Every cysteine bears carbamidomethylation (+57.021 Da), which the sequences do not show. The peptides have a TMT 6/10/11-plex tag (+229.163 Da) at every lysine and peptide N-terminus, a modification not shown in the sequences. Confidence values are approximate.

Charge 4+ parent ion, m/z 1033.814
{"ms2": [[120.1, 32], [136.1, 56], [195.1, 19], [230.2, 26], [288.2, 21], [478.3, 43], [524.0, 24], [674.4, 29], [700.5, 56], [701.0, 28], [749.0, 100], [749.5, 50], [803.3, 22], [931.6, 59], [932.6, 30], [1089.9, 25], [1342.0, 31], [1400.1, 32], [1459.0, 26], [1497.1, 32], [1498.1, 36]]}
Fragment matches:
1400.1	y6
700.5	y6(2+)
1497.1	y7
749.0	y7(2+)
478.3	b2
288.2	b3(2+)
674.4	b4
931.6	b6
120.1	imm F
136.1	imm Y
932.6	b6 13C
1498.1	y7 13C
Possible sequences:
#1 TFPVQEYFLEDCIQM[+15.9949]TQFIPPPKDKK [60%]
Precursor neutral mass: 4131.227 Da

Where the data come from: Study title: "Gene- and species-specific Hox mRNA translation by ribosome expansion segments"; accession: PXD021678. The material is from Mus musculus. The study asks how a stem-loop in the 5' UTR of mouse Hoxa9 mRNA recruits ribosomes through rRNA expansion segment ES9S. RNA-protein complexes were pulled down with 4xS1m-aptamer fusion RNAs (Hoxa9 elements P3 and P4 in C3H/10T1/2 cell lysate; Hoxa9 IRES180 and an unrelated viral IRES in E11.5 embryo lysate) against an aptamer-only control, and quantified by TMT 6plex. 4xS1m aptamer RNA affinity pulldown from cryomilled lysates, RNase A elution, reduction/alkylation, trypsin digestion, C18 desalting, TMT 6plex labelling; nano-UPLC C18 180 min gradient, Orbitrap Elite data-dependent top-15 HCD. The sample: strain: FVB; material: embryo lysate; time: embryonic day 11.5; extract: 4xS1m aptamer RNA pulldown, RNase A eluate. Enzymatic digestion was performed using trypsin. Acquisition details: instrument LTQ Orbitrap Elite, fragmentation HCD. Expect fragment mass errors of up to 0.5 m/z.